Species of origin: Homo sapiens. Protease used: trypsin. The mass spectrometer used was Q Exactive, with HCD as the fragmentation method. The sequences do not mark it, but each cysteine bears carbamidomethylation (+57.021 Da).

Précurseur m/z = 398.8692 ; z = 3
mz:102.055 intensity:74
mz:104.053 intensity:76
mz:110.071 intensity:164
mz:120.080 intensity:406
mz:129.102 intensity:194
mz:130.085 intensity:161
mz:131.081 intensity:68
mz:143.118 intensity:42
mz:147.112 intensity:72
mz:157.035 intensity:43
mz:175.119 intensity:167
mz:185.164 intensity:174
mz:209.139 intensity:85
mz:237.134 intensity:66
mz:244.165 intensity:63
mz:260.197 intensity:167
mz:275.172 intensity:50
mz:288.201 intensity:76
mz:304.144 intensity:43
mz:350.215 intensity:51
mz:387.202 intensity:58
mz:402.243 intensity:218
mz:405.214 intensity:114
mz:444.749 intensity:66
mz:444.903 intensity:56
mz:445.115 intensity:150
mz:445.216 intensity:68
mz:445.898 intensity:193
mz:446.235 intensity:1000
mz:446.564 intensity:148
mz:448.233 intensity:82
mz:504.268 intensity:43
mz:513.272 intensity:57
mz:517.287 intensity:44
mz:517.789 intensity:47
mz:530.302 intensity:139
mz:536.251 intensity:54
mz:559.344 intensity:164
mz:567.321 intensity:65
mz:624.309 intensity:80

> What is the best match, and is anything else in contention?
#1 KFEMEQNLR (confident)

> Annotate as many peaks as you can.
Imm-E = 102.055 | Imm-M = 104.053 | Imm-F = 120.080 | y(1) = 175.119 | y(2) = 288.201 | b(3)-H2O = 387.202 | y(3) = 402.243 | b(3) = 405.214 | y(4)-NH3 = 513.272 | y(4) = 530.302 | b(4) = 536.251

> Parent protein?
Keratin, type I cytoskeletal 9 (KRT9, P35527), residues 242 to 250.